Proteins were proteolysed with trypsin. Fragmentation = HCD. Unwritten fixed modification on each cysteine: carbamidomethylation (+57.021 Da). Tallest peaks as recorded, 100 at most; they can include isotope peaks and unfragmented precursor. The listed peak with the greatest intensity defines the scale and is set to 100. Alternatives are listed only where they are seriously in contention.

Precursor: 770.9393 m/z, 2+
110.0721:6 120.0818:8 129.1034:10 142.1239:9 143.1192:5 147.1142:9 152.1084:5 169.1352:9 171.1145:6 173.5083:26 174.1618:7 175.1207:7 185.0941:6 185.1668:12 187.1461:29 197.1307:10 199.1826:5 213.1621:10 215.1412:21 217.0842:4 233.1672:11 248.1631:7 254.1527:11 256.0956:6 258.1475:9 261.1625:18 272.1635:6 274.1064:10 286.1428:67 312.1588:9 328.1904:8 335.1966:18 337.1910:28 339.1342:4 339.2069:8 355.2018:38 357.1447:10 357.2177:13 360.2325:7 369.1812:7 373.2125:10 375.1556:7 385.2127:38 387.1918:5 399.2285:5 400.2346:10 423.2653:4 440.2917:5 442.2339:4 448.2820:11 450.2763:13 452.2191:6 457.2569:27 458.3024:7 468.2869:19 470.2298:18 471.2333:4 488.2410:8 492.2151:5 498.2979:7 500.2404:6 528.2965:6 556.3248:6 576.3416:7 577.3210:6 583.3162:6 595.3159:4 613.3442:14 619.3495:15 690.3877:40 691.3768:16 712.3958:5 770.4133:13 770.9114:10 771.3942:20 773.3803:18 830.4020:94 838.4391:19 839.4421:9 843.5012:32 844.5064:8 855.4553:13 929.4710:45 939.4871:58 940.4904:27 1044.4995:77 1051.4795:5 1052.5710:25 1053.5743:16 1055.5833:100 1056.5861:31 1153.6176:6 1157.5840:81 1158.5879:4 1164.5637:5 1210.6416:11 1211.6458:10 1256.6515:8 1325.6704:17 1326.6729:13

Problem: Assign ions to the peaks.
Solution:
* 147.1142 = y1 +K
* 248.1631 = y2 +T
* 448.2820 = y4 +SI
* 576.3416 = y5 +Q
* 843.5012 = y8 +PAV
* 1055.5833 = y10 +PD
* 528.2965 = y10 2+
* 171.1145 = b2 +GL
* 272.1635 = b3 +T
* 373.2125 = b4 +T
* 129.1034 = y1-H2O
* 254.1527 = b3-H2O
* 355.2018 = b4-H2O
* 468.2869 = b5-H2O
* 143.1192 = a2
* 844.5064 = y8 isotope
* 1056.5861 = y10 isotope

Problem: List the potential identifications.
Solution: GLTTIPDPAVQSITK (confident, 98%)

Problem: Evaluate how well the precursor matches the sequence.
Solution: Theory gives m/z 770.9327; the error is then +8.6 ppm.

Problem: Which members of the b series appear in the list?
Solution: b2, b3 and b4.

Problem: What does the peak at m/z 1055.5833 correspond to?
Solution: m/z 1055.5833 is identified as y10, representing the last 10 residues (PDPAVQSITK), charge 1+.